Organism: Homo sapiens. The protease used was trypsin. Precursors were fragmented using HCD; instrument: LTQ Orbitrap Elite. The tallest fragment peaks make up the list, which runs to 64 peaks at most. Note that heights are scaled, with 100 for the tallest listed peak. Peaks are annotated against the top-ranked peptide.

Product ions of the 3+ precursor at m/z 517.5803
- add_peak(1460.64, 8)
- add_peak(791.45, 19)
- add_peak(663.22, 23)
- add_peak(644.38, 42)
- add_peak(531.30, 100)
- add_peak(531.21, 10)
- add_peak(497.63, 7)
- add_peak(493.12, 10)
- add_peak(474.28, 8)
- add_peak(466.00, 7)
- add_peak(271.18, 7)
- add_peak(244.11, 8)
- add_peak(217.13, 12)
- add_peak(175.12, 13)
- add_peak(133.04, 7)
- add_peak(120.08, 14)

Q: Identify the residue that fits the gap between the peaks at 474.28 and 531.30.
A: Spacing 57.02 -> glycine (G), residue mass 57.02.

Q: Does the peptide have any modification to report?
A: Yes, the following: carbamidomethylation on C1 and carbamidomethylation on C3.

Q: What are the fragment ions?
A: 175.12 is y1 +R; 474.28 is y3 +WL; 531.30 is y4 +G; 644.38 is y5 +L; 791.45 is y6 +F; 493.12 is b4; 663.22 is b6 +LG; 271.18 is y2-NH3; 244.11 is internal-GW; 120.08 is imm. F

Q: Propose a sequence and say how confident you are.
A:
#1 C[Carbamidomethyl]DC[Carbamidomethyl]GLGPFLGWLR: 0.99

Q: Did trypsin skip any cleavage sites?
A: No.